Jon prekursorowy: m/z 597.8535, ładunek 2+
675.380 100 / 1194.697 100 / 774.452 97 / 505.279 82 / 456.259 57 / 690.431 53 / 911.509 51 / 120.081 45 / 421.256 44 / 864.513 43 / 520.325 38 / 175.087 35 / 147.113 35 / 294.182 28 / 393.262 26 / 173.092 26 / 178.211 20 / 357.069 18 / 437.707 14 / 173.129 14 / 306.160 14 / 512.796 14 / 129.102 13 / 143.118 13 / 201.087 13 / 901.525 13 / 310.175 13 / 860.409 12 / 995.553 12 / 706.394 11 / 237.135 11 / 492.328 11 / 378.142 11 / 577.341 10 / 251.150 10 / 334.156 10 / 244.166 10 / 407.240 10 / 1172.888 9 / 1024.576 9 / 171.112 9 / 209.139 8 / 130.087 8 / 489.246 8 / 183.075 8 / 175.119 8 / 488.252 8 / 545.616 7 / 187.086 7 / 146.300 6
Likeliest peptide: GILHVGLPNFK
How sure: 99%
Modifications: none
Explained intensity: 73%
Protein match: Pre-rRNA-processing protein TSR1 homolog (LOC113502382, A0A7E5WGA3)
Species: Trichoplusia ni
Observed mass: 1193.692 Da
Order not fixed by the main ion series: G1-I2, P8-N9
Peak labels:
- 120.081: imm F
- 129.102: y1-H2O
- 130.087: y1-NH3
- 143.118: a2
- 147.113: y1
- 171.112: b2
- 209.139: int(HV-CO)
- 237.135: int(HV)
- 251.150: int(LH)
- 294.182: y2
- 393.262: a4
- 407.240: int(LHVG)
- 421.256: b4
- 456.259: y8++
- 488.252: y4-NH3
- 492.328: a5
- 505.279: y4
- 512.796: y9++
- 520.325: b5
- 577.341: b6
- 675.380: y6
- 690.431: b7
- 774.452: y7
- 901.525: b9
- 911.509: y8
- 1194.697: p

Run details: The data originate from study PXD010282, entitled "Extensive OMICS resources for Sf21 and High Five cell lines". Species in the dataset: Spodoptera frugiperda and Trichoplusia ni. Conditions of this sample: strain: High Five; material: cells; extract: tryptic peptides, high pH reversed-phase prefractionated; method: MaxQuant Andromeda peak list, HCD FTMS. The digesting enzyme was trypsin. The software merged each recognised isotope cluster into one peak at charge 1.